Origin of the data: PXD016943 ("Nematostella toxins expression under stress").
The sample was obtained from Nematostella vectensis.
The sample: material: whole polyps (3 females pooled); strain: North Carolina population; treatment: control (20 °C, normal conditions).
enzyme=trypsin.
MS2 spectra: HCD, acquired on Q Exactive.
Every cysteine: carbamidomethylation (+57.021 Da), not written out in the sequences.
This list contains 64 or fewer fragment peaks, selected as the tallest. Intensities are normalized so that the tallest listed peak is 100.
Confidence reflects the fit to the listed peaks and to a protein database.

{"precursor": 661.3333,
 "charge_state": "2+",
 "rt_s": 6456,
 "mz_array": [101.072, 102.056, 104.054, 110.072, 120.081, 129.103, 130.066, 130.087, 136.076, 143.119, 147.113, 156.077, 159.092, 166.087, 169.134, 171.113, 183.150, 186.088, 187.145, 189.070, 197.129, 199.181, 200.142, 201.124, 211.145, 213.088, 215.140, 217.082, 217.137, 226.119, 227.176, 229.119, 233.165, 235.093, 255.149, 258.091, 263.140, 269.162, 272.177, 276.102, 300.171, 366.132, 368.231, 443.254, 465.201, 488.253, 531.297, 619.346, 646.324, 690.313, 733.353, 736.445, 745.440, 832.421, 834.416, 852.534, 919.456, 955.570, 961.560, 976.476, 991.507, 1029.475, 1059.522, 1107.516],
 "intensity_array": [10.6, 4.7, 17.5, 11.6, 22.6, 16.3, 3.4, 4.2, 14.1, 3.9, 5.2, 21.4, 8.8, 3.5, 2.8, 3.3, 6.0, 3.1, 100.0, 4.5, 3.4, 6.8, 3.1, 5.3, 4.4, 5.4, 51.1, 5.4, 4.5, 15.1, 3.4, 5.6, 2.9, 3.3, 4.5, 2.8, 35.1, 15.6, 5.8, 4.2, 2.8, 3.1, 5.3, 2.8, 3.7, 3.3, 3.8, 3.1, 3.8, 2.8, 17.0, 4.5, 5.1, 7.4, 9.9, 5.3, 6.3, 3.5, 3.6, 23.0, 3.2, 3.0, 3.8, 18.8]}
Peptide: TLMGSVSDYVLH (prob. 99%)
Error: +10.3 ppm; Matched intensity: 62%; Observed mass: 1320.652 Da
Identified fragments: 156.077 (y1 +H), 269.162 (y2 +L), 368.231 (y3 +V), 531.297 (y4 +Y), 646.324 (y5 +D), 733.353 (y6 +S), 832.421 (y7 +V), 919.456 (y8 +S), 976.476 (y9 +G), 1107.516 (y10 +M), 215.140 (b2 +TL), 197.129 (b2-H2O), 187.145 (a2), 189.070 (internal MG), 258.091 (internal MGS-H2O), 263.140 (internal YV), 276.102 (internal MGS), 366.132 (internal SDY), 465.201 (internal VSDY), 104.054 (Imm-M), 110.072 (Imm-H), 136.076 (Imm-Y)